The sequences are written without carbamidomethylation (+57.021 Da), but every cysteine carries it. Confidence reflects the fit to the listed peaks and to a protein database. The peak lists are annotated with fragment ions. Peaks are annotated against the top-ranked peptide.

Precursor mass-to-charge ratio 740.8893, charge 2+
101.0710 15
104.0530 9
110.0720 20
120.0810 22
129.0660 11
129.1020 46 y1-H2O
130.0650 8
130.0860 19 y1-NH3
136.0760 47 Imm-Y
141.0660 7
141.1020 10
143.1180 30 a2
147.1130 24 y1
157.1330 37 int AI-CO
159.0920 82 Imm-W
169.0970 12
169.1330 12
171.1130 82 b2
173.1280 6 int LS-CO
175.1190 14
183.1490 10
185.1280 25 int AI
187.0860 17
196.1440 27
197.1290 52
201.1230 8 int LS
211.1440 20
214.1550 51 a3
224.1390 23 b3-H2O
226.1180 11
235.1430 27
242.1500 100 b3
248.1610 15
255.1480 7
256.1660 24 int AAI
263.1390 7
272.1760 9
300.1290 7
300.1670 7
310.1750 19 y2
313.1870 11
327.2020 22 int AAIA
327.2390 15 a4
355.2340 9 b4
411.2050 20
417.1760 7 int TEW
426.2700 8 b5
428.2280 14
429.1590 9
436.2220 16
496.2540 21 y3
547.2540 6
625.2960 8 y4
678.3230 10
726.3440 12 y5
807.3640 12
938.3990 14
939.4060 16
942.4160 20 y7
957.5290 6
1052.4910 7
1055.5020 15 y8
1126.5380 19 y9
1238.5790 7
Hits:
1) VAAIALSETEWYK - 99%
Modifications: none
Elemental formula: C69H105N15O21
Theoretical neutral mass: 1479.7609 Da
Bond coverage: 10 of 12
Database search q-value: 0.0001
Taxon: Neurospora crassa
Observed mass: 1479.764 Da
Order not shown by the fragments: V1-A2, S7-E8

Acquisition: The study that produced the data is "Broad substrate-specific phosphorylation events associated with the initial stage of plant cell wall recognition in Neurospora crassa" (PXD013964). Derived from Neurospora crassa. Cleaved with trypsin. Instrument of acquisition: Q Exactive.